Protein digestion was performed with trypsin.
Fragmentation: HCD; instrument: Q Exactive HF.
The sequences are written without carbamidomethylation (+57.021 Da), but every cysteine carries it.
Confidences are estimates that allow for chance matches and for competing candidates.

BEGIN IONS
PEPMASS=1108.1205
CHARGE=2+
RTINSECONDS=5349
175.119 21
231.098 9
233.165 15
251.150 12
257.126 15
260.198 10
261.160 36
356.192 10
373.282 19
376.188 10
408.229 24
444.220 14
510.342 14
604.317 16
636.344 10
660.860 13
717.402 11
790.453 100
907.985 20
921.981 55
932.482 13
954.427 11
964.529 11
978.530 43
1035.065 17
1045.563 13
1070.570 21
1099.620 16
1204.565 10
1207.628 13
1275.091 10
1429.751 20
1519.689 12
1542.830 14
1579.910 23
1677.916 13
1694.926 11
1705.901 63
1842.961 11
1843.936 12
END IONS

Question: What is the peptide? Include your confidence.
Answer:
- IFFIDPNERPVTLYHLLK	near certain, 99%

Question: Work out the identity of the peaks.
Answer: y2 (260.20); y3 (373.28); y4 (510.34); y13 (1579.91); y13^2+ (790.45); y14 (1694.93); b2 (261.16); b3 (408.23); b5 (636.34); b12 (1429.75); b13 (1542.83); b14 (1705.90); b15 (1842.96); b15^2+ (921.98); b16^2+ (978.53); b17^2+ (1035.07); y14-NH3 (1677.92); a2 (233.17); int HL (251.15); int FID (376.19)

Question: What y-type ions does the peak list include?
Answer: y2, y3, y4, y13 and y14.

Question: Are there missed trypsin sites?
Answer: No missed sites.

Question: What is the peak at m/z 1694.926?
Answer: You are looking at y14 at m/z 1694.926, which corresponds to the last 14 residues (DPNERPVTLYHLLK), charge 1+.